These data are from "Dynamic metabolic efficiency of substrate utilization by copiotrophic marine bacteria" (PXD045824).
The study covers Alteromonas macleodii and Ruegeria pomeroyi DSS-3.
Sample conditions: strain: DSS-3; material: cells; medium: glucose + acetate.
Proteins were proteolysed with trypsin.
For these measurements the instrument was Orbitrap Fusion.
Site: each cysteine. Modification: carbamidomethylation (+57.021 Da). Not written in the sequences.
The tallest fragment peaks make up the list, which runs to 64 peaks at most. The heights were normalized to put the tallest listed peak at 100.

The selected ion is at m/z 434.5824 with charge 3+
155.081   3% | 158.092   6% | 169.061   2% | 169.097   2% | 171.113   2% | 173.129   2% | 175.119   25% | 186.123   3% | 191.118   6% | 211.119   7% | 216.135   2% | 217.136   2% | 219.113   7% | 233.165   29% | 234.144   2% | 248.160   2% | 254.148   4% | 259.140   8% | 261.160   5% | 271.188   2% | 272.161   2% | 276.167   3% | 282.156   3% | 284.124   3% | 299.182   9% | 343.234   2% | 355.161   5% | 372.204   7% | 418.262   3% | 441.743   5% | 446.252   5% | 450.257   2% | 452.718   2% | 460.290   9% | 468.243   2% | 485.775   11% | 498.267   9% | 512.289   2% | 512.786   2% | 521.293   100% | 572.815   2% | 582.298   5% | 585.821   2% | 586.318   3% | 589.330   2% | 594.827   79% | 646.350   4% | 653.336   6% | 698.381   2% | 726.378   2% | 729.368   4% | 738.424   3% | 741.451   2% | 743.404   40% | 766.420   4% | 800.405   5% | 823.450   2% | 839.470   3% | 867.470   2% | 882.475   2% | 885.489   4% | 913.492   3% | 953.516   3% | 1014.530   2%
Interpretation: IFAARPGEAITR
Confidence: confident
Modifications: none | Formula: C58H96N18O16 | Monoisotopic mass: 1300.7252 Da | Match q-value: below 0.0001 | Protein's organism: Ruegeria pomeroyi | Measured neutral mass: 1300.725 Da
Ion assignments: int. PG = 155.081 | y1-NH3 = 158.092 | y1 = 175.119 | y3-H2O++ = 186.123 | int. FA-CO = 191.118 | int. FA = 219.113 | a2 = 233.165 | y2-NH3 = 259.140 | b2 = 261.160 | y2 = 276.167 | int. PGE = 284.124 | int. AAR = 299.182 | int. PGEA = 355.161 | y7++ = 372.204 | y8-NH3++ = 441.743 | int. FAAR = 446.252 | y8++ = 450.257 | y4 = 460.290 | int. PGEAI = 468.243 | y9++ = 485.775 | y10-H2O++ = 512.289 | y10-NH3++ = 512.786 | y10++ = 521.293 | y11-H2O++ = 585.821 | y11-NH3++ = 586.318 | y5 = 589.330 | y11++ = 594.827 | y6 = 646.350 | y7-NH3 = 726.378 | y7 = 743.404 | y8-NH3 = 882.475 | a9 = 885.489 | b9 = 913.492 | y9-NH3 = 953.516